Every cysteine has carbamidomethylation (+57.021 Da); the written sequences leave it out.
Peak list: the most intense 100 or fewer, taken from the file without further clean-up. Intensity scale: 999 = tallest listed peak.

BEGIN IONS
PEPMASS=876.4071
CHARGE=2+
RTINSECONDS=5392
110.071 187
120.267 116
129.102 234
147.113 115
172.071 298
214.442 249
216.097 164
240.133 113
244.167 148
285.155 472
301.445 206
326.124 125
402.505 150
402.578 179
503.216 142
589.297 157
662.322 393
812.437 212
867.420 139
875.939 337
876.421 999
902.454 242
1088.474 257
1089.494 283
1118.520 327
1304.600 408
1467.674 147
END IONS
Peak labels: 285.155 [b3], 1304.600 [y10], 1118.520 [y9], 172.071 [b2], 902.454 [y7], 129.102 [y1-H2O], 244.167 [y2], 1467.674 [y11], 147.113 [y1]
Rank 1: GNLYWTDWNRDSPK (prob. 0.99)
Calculated monoisotopic mass: 1750.8063 Da | Share of listed intensity explained: 35% | Precursor neutral mass: 1750.800 Da | Order taken from the database: G1-N2, T6-D7, W8-S12

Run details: The sample comes from Sus scrofa domesticus. Peptides were generated by digestion with trypsin. Fragmentation: HCD; instrument: Q Exactive HF.